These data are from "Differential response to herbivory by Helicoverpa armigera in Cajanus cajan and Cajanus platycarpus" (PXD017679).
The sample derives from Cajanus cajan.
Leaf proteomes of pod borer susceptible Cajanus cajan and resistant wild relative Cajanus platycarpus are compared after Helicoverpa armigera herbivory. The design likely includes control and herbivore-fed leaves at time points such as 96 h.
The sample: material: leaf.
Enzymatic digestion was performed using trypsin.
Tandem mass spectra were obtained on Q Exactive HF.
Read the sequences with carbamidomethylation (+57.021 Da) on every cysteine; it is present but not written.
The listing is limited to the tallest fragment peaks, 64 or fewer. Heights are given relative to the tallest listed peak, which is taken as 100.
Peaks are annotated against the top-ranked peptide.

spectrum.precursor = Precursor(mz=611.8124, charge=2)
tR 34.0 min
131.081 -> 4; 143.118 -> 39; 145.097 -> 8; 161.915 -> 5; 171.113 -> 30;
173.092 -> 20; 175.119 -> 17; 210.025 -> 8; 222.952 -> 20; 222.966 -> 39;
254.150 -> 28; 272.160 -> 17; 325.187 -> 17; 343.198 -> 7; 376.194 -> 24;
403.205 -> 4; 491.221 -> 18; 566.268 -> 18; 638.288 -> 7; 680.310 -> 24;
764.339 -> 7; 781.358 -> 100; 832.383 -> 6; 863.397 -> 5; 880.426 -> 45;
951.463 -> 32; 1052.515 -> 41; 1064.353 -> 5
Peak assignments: 175.119: y1; 403.205: y3; 566.268: y4; 680.310: y5; 781.358: y6; 880.426: y7; 951.463: y8; 1052.515: y9; 171.113: b2; 272.160: b3; 343.198: b4; 764.339: y6-NH3; 863.397: y7-NH3; 254.150: b3-H2O; 325.187: b4-H2O; 143.118: a2; 145.097: int(TA-CO); 173.092: int(TA)
Hits:
1. AVTAVTNYNNR (0.99)
Mods: none
Elemental formula: C51H83N17O18
Calculated mass: 1221.6102 Da
Share of listed intensity explained: 77%
Backbone bonds with an ion: 8 of 10
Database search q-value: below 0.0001
Taxon: Cajanus cajan
Observed mass: 1221.610 Da
Residues whose order the peaks leave open: A1-V2